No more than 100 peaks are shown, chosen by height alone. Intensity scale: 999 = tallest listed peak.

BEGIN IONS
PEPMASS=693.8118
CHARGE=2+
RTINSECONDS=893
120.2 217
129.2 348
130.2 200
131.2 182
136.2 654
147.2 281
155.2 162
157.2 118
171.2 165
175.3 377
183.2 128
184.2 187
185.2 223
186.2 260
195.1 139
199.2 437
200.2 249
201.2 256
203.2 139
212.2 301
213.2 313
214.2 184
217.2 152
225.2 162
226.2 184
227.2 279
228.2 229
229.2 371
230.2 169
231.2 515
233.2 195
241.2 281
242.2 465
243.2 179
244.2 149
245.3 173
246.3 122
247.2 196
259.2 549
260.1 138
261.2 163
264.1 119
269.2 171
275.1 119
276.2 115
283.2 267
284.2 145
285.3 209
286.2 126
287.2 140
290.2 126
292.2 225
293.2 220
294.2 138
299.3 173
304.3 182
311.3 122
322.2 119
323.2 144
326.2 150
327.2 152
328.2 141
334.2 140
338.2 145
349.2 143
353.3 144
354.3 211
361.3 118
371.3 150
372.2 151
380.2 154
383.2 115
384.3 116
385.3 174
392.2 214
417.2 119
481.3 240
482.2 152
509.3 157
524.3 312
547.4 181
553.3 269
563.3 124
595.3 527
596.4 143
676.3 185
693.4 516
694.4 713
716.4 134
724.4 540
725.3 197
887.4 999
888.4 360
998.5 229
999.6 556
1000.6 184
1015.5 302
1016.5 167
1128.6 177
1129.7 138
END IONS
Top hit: EELQYEAGYER [0.99]
Theoretical neutral mass: 1385.6099 Da | Precursor error: -0.6 ppm | Share of listed intensity explained: 30% | Bond coverage: 8 of 10 | Order taken from the database: G8-Y9
Marked peaks:
136.2	immonium Y
157.2	y1-H2O
175.3	y1
231.2	a2
241.2	b2-H2O
259.2	b2
287.2	y2-NH3
304.3	y2
354.3	b3-H2O
372.2	b3
524.3	y4
595.3	y5
596.4	y5+i
724.4	y6
725.3	y6+i
887.4	y7
888.4	y7+i
1015.5	y8
1016.5	y8+i
1128.6	y9
1129.7	y9+i

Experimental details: The specimen is from Apis mellifera. Hemolymph hemocytes pelleted, washed with EDTA-DPBS or EDTA-ABC, cell-surface shaving with trypsin 1 h at 37°C, supernatant further digested 16 h, Omix tip cleanup; nano LC (uPAC column) on Orbitrap Exploris 240, 60 min DDA shotgun. Sample conditions: material: hemocytes; extract: cell-surface tryptic shaving peptides. Proteolysis: trypsin. The spectra come from Orbitrap Exploris 240, and fragmentation was by HCD. MS2 resolution: low (0.5 m/z tolerance).